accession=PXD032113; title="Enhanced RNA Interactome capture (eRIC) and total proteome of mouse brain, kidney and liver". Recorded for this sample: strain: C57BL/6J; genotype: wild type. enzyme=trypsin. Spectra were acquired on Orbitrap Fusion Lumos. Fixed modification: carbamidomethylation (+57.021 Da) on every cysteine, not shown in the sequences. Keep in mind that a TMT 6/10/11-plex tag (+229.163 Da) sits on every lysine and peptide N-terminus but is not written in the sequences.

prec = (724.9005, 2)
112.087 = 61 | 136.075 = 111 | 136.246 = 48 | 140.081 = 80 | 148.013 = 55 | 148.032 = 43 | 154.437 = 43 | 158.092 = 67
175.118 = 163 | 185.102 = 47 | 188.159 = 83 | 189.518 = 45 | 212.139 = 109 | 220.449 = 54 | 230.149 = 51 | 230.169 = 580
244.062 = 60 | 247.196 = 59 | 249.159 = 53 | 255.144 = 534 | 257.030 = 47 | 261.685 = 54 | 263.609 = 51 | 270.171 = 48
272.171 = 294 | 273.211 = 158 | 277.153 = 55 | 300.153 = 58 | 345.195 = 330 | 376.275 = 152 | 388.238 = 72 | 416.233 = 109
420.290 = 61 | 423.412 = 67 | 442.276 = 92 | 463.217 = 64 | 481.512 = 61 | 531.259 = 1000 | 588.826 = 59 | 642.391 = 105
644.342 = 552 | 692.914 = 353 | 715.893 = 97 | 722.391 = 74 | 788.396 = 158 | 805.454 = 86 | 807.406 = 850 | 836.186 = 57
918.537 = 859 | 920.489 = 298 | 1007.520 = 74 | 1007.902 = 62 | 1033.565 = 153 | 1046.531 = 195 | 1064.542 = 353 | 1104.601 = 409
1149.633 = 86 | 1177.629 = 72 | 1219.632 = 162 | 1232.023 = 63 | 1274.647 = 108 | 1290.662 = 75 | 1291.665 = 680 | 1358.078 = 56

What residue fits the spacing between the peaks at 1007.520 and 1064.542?
The gap is 57.022, which matches glycine (G), residue mass 57.021.

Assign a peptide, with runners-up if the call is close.
1. DAN[Deamidated]LYISGLPR (confident)

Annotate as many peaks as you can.
175.118 [y1] | 272.171 [y2] | 442.276 [y4] | 642.391 [y6] | 805.454 [y7] | 918.537 [y8] | 1033.565 [y9] | 1104.601 [y10] | 345.195 [b1] | 416.233 [b2] | 531.259 [b3] | 644.342 [b4] | 807.406 [b5] | 920.489 [b6] | 1007.520 [b7] | 1064.542 [b8] | 1177.629 [b9] | 158.092 [y1-NH3] | 255.144 [y2-NH3] | 1046.531 [b8-H2O] | 388.238 [a2] | 1149.633 [a9] | 715.893 [parent-H2O^2] | 249.159 [int(LY-CO)] | 277.153 [int(LY)] | 300.153 [int(AN[Deamidated]L)] | 463.217 [int(AN[Deamidated]LY)] | 112.087 [imm R-NH3] | 136.075 [imm Y] | 230.169 [cleaved tag]